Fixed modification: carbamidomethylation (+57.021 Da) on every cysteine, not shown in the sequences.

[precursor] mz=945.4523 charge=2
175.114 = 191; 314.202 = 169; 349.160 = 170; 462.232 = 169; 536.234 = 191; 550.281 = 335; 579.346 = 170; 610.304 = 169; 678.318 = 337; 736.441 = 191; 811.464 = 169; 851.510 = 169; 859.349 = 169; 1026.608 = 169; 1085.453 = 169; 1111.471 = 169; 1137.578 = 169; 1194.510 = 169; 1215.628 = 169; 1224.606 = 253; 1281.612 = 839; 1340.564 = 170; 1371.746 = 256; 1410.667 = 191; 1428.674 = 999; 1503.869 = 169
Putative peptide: SFNIFGSSWSVQPMFR
Est. probability: 90%
Formula: C88H124N22O23S; Theoretical neutral mass: 1888.8930 Da; Backbone bonds with an ion: 4 of 15; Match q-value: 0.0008; Source protein: V-type proton ATPase 116 kDa subunit a 4 (Atp6v0a4, Q920R6); Location: 473-488; Observed mass: 1888.890 Da; Order not fixed by the main ion series: S1-I4, S7-Q12, P13-R16
Fragment assignments: y4 at 550.281, y10 at 1224.606, y11 at 1281.612, y12 at 1428.674, b4 at 462.232, y12-H2O at 1410.667

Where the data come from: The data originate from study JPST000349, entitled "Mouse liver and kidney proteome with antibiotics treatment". In terms of species, the sample is from Mus musculus. The study asks how dysbiosis (altered gut flora, for example after antibiotic treatment) changes protein levels in mouse liver and kidney, focusing on drug-metabolizing enzymes and transporters relevant to pharmacokinetics. Enzymatic digestion was performed using trypsin. Instrument used: TripleTOF 5600.